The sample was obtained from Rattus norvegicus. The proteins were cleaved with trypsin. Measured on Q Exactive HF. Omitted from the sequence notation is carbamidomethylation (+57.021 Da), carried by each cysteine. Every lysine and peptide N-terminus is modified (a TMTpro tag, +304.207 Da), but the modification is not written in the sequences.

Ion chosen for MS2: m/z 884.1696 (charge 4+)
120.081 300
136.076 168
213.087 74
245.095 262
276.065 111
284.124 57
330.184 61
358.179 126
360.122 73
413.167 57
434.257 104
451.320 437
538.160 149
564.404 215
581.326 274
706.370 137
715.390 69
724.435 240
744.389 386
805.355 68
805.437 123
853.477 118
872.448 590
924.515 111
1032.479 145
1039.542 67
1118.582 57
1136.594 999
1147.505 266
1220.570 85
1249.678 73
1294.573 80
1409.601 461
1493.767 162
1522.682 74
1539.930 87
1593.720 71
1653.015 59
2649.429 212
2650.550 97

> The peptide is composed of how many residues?
The peptide has 24 residues.

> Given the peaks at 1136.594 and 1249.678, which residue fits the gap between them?
The gap comes to 113.084. The residue that fits is leucine or isoleucine (L/I), residue mass 113.084.

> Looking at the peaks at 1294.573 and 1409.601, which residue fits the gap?
That is a gap of 115.028, so it matches aspartate (D) (residue mass 115.027).

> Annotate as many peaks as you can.
120.081 (imm(F)) | 136.076 (imm(Y)) | 213.087 (int(DP)) | 245.095 (int(PM[+15.9949])) | 276.065 (int(CD)) | 284.124 (int(PDA)) | 358.179 (int(PM[+15.9949]I)) | 360.122 (int(DPM[+15.9949])) | 413.167 (int(PDAE)) | 434.257 (b1) | 451.320 (y1) | 538.160 (int(CDFD)) | 564.404 (y2) | 581.326 (b2) | 724.435 (y3) | 744.389 (b3) | 853.477 (y4) | 872.448 (b4) | 924.515 (y5) | 1032.479 (b5) | 1039.542 (y6) | 1118.582 (y7-H2O) | 1136.594 (y7) | 1147.505 (b6) | 1249.678 (y8) | 1294.573 (b7) | 1409.601 (b8) | 1493.767 (y10) | 1522.682 (b9) | 1593.720 (b10)

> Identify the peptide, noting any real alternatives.
1) EFYQCDFDIAGQFDPM[+15.9949]IPDAECLK (confidence 99%)